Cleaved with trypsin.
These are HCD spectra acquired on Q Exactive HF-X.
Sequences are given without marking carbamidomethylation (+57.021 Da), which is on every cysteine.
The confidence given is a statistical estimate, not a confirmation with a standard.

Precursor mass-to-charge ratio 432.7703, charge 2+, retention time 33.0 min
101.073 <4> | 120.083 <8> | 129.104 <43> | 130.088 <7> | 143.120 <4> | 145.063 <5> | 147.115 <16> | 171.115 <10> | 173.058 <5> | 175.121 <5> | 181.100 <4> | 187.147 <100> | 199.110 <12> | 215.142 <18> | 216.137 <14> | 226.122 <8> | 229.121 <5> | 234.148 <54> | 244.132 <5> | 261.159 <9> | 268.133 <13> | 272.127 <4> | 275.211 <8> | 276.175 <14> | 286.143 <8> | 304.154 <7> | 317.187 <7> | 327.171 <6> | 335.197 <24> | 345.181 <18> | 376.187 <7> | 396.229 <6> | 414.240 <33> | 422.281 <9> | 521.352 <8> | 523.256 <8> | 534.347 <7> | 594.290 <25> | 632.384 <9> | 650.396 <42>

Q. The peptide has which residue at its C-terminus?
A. K, lysine.

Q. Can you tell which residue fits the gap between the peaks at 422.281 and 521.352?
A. The difference is 99.071, which corresponds to valine (V), residue mass 99.068.

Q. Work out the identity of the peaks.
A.
  120.08 F immonium
  129.10 y1-H2O
  130.09 y1-NH3
  147.12 y1
  187.15 a2
  215.14 b2
  275.21 y2
  317.19 y5-NH3^2
  422.28 y3
  521.35 y4
  632.38 y5-H2O
  650.40 y5

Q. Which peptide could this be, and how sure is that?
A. TIEVFKK
Confidence: very strong
Likely interfering peptide: DGVAFDGGK (2+), giving b2 173.06, y3 261.16, b3 272.13, y4 376.19, y5 523.26